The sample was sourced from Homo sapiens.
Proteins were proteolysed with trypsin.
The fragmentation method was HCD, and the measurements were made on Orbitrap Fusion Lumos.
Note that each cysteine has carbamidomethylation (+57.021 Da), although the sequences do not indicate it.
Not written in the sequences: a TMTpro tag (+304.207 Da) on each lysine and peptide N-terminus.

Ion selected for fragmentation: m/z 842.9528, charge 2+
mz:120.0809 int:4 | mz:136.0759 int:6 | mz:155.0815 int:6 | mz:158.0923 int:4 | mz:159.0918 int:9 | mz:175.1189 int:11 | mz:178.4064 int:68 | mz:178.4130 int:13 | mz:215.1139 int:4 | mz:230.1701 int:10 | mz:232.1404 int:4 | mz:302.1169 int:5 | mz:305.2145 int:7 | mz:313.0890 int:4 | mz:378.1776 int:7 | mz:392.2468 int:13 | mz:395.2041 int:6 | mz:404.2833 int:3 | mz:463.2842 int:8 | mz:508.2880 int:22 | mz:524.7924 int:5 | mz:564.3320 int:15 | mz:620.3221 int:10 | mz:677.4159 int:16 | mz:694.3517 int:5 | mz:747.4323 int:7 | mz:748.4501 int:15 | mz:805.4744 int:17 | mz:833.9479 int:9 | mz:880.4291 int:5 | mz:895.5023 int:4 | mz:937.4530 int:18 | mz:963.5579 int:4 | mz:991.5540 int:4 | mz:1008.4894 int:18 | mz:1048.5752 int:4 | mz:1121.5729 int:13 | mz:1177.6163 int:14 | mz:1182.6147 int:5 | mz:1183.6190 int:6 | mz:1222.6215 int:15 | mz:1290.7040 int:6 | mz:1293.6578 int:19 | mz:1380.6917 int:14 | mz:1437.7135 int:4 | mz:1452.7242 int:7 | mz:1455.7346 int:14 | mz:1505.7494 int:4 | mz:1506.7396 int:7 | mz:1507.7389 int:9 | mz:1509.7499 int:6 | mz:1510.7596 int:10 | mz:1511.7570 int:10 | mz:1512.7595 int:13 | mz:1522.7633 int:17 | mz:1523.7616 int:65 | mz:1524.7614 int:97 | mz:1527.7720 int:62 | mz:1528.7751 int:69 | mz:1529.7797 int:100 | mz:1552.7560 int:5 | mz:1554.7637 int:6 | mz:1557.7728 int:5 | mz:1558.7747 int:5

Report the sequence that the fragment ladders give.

Precursor (2+) at m/z 842.9528: neutral mass 1683.891 Da.

y series, read from the C-terminus, starting from water plus a proton (19.018):
y1 175.1189: +156.1011 = R
y2 232.1404: +57.0215 = G
y3 395.2041: +163.0637 = Y
y4 508.2880: +113.0839 = L/I
y? 694.3517: +186.0637 = a gap that could be W, or A + D, or E + G
y? 880.4291: +186.0774 = W
y? 937.4530: +57.0239 = G
y? 1008.4894: +71.0364 = A
y? 1121.5729: +113.0835 = L/I
y? 1222.6215: +101.0486 = T
y? 1293.6578: +71.0363 = A
Final y -> MH+: 391.24 = S with the terminal +304.21

Here is the b series, read from the N-terminus and starting from a proton (1.007):
b1 392.2468: +391.2395 = S with the terminal +304.21
b2 463.2842: +71.0374 = A
b3 564.3320: +101.0478 = T
b4 677.4159: +113.0839 = L/I
b5 748.4501: +71.0342 = A
b6 805.4744: +57.0243 = G
b7 991.5540: +186.0796 = W
b8 1048.5752: +57.0212 = G
b9 1177.6163: +129.0411 = E
b10 1290.7040: +113.0877 = L/I
Gap between the last b ion and the whole peptide (MH+, less water): 376.18 = residues left unassigned

SATLAGWGELYGR is the matched peptide, and its calculated mass is 1683.891 Da. The masses do not tell L from I, so that choice is not read from the ladders.

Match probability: 0.99
Fragment matches:
136.0759 immonium Y
158.0923 y_1-NH3
159.0918 immonium W
175.1189 y_1
215.1139 y_2-NH3
232.1404 y_2
305.2145 whole tag
378.1776 y_3-NH3
392.2468 b_1
395.2041 y_3
463.2842 b_2
508.2880 y_4
564.3320 b_3
677.4159 b_4
694.3517 y_6
748.4501 b_5
805.4744 b_6
833.9479 precursor-H2O²⁺
880.4291 y_7
937.4530 y_8
963.5579 a_7
991.5540 b_7
1008.4894 y_9
1048.5752 b_8
1121.5729 y_10
1177.6163 b_9
1222.6215 y_11
1290.7040 b_10
1293.6578 y_12